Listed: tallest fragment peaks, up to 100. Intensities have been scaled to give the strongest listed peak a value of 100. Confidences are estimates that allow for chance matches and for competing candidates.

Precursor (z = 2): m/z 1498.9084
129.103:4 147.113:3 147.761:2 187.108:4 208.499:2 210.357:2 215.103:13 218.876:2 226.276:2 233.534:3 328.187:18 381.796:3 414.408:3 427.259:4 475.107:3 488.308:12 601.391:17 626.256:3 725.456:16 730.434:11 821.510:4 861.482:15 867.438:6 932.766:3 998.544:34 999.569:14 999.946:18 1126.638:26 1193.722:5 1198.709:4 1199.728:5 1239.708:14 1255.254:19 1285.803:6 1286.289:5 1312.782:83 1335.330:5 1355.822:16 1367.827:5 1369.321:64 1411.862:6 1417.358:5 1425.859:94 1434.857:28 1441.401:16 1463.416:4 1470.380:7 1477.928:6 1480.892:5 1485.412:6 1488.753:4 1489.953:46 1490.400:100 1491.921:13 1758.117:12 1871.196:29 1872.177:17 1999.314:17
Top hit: DVIVGKIYFLLVRIKIKHMEIDIIK
Chance of being right: 0.99
Elemental formula: C143H242N34O33S
Calculated monoisotopic mass: 2995.8024 Da
Precursor error: -0.1 ppm
Explained intensity: 73%
Order not shown by the fragments: G5-I7, Y8-R13
Labelled peaks:
m/z 1490.40: prec-NH3^2
m/z 1425.86: b24^2
m/z 1312.78: b22^2
m/z 1369.32: b23^2
m/z 998.54: y8
m/z 1871.20: b16
m/z 1126.64: y9
m/z 1255.25: b21^2
m/z 328.19: b3
m/z 601.39: y5
m/z 1999.31: b17
m/z 1441.40: y24^2
m/z 725.46: b7
m/z 861.48: y7
m/z 1239.71: y10
m/z 215.10: b2
m/z 1758.12: b15
m/z 488.31: y4
m/z 730.43: y6
m/z 1285.80: y21^2
m/z 1367.83: y11
m/z 1417.36: b24-NH3^2
m/z 1335.33: y22^2
m/z 1480.89: y12
m/z 1198.71: b20^2
m/z 427.26: b4
m/z 129.10: y1-H2O
m/z 187.11: a2
m/z 147.11: y1

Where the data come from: Organism: Homo sapiens. The proteins had been digested by trypsin. The fragmentation method was HCD.